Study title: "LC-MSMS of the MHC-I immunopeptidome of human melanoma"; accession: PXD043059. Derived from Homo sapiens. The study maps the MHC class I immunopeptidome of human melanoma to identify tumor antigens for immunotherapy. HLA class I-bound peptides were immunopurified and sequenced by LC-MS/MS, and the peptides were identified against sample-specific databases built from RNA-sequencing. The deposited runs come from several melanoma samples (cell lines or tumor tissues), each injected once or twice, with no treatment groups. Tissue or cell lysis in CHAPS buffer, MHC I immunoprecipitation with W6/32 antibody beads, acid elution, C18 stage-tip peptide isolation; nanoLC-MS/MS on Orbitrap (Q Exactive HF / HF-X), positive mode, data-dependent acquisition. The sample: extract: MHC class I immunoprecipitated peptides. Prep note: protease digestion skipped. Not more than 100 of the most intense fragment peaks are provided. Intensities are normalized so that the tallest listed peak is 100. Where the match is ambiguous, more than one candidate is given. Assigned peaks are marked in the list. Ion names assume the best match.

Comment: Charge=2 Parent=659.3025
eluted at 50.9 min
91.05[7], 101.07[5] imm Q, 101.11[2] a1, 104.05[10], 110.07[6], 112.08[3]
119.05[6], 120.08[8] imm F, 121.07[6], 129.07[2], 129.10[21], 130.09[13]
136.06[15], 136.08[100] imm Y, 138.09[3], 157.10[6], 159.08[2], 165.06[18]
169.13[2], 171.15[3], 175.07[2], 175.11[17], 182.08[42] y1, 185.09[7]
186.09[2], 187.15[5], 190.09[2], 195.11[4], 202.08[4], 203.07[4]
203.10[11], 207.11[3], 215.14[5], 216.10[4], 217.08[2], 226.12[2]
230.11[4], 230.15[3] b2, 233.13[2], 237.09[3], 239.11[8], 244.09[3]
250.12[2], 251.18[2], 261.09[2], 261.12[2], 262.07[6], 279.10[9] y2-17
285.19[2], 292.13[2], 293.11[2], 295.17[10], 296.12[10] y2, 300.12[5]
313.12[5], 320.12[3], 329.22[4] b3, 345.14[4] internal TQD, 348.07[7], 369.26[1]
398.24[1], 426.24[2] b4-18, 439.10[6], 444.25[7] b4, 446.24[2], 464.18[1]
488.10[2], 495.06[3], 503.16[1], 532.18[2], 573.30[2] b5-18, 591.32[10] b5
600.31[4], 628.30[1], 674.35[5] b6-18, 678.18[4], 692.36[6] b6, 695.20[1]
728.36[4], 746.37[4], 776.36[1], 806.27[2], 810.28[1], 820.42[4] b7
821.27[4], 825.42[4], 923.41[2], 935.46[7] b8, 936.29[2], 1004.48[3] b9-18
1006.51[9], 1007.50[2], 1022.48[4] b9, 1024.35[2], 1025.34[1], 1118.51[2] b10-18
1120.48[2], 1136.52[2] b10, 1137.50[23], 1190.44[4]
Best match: KTVDFTQDSNY
Probability: 99%
Mods: none | Chemical formula: C57H84N14O22 | Theoretical neutral mass: 1316.5885 Da | Mass error: +1.5 ppm | Bond coverage: 9 of 10 | Protein: Serine-threonine kinase receptor-associated protein (STRAP, Q9Y3F4) | Taxon: Homo sapiens | Measured neutral mass: 1316.590 Da